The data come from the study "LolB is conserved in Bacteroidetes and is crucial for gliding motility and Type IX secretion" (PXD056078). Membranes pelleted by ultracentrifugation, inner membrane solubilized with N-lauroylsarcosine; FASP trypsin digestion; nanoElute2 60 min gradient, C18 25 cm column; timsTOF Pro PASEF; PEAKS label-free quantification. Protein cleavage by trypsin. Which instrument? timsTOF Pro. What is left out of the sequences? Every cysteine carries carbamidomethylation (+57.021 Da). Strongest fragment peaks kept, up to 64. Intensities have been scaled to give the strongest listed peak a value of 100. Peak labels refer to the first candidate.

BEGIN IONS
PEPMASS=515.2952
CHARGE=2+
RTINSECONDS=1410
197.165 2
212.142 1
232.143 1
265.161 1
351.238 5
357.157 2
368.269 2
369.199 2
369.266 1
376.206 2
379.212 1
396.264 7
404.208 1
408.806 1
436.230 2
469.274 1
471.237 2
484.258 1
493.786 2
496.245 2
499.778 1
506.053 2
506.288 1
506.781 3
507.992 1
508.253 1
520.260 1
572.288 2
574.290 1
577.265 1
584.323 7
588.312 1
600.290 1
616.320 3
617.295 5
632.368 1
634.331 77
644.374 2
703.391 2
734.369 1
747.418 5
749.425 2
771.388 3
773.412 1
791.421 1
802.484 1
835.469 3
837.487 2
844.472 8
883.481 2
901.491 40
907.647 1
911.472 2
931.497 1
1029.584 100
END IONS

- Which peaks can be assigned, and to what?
  y_2 +GR 232.14
y_3 +F 379.21
y_4 +G 436.23
y_6 +PT 634.33
y_7 +I 747.42
y_8 +P 844.47
y_9 +G 901.49
b_4 396.26
y_5-NH3 520.26
y_6-H2O 616.32
y_6-NH3 617.30
y_9-H2O 883.48
b_3-H2O 265.16
a_4 368.27
p-H2O^2 506.29
p-NH3^2 506.78
p 1029.58

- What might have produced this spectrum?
  KGPIPTGFGR [very strong]

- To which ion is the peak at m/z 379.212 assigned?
  That's y_3 at m/z 379.212, in other words the last 3 residues (FGR), charge 1+.

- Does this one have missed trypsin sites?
  1 missed: after K1.